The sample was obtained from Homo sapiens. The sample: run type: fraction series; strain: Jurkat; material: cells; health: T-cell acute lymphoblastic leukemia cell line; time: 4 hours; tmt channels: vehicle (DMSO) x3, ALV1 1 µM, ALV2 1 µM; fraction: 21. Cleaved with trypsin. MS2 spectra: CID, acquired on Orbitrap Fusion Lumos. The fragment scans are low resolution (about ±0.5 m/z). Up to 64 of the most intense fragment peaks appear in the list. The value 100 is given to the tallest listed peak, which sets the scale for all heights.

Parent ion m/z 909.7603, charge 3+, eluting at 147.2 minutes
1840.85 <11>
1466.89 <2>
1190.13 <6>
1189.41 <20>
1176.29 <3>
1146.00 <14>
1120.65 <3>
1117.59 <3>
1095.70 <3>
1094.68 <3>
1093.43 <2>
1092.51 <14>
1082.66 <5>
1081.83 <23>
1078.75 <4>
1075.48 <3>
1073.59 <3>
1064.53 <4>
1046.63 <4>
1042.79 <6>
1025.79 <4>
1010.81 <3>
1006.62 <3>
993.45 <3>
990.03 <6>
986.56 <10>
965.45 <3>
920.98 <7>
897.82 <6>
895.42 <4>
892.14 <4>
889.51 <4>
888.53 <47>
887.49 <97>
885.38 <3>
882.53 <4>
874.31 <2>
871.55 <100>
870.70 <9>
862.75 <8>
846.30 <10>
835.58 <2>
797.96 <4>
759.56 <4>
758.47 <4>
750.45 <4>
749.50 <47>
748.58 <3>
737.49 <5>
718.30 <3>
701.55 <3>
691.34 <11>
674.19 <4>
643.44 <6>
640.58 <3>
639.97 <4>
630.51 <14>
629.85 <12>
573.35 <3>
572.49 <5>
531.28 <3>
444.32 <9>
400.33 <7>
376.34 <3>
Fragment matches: 531.28 -> y5; 691.34 -> y6 +C[+57.0215]; 887.49 -> y8 +PV; 444.32 -> y8^2+; 986.56 -> y9 +V; 990.03 -> y17^2+; 1046.63 -> y18^2+ +L; 749.50 -> b5; 1006.62 -> b7 +PC[+57.0215]; 1120.65 -> b8 +N; 797.96 -> b12^2+; 871.55 -> b13^2+ +F; 1840.85 -> b14 +V; 920.98 -> b14^2+; 1190.13 -> y21-H2O^2+; 750.45 -> b5 13C; 888.53 -> y8 13C
Candidates: {"[+229.1629]-TFTGLPC[+57.0215]NC[+57.0215]ADQFVPVC[+57.0215]GQNGR": "fairly confident"}
Intensity explained: 58%
Species: Homo sapiens